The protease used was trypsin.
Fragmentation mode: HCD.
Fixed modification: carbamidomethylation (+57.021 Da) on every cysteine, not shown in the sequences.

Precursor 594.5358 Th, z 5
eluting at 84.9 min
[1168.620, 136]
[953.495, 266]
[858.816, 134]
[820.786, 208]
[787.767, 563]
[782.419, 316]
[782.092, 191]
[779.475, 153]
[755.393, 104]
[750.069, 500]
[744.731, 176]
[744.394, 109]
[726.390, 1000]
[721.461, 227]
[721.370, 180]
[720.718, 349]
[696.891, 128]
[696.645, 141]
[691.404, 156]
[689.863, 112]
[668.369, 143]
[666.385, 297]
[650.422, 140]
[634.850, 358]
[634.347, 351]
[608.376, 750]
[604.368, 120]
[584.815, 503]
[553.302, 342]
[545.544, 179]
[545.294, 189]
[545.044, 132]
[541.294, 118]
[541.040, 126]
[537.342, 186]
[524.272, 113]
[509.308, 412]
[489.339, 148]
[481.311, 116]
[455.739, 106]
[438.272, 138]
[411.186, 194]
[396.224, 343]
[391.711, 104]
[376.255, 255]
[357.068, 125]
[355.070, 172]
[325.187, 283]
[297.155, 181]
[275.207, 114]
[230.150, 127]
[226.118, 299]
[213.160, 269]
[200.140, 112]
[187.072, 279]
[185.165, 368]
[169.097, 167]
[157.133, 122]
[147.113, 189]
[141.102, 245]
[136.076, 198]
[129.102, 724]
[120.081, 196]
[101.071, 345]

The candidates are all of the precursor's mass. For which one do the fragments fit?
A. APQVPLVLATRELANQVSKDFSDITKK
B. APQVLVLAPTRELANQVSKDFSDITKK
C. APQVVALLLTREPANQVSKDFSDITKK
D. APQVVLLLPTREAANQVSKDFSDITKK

Candidate B, APQVLVLAPTRELANQVSKDFSDITKK. Ion matches (b and y): 15 for A, 22 for B, 16 for C and 19 for D.

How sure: secure
Fragment assignments: immonium Q = 101.071; immonium F = 120.081; y1-H2O = 129.102; a2 = 141.102; y1 = 147.113; b2 = 169.097; internal-VL-CO = 185.165; internal-VL = 213.160; internal-PQ = 226.118; internal-TK = 230.150; y2 = 275.207; b3 = 297.155; internal-PQV = 325.187; y3 = 376.255; b4 = 396.224; internal-PQVL = 438.272; a5 = 481.311; y4 = 489.339; b5 = 509.308; internal-PQVLV = 537.342; y9^2 = 541.294; y10^2 = 584.815; y5 = 604.368; b6 = 608.376; y11^2 = 634.347; y11^2+i = 634.850; internal-PQVLVL = 650.422; internal-PTRELA = 668.369; y12-NH3^2 = 689.863; y6 = 691.404; b7 = 721.461; y19^3 = 726.390; y20^3 = 750.069; y13^2 = 755.393; y21^3 = 787.767; y22^3 = 820.786; y8 = 953.495; y10 = 1168.620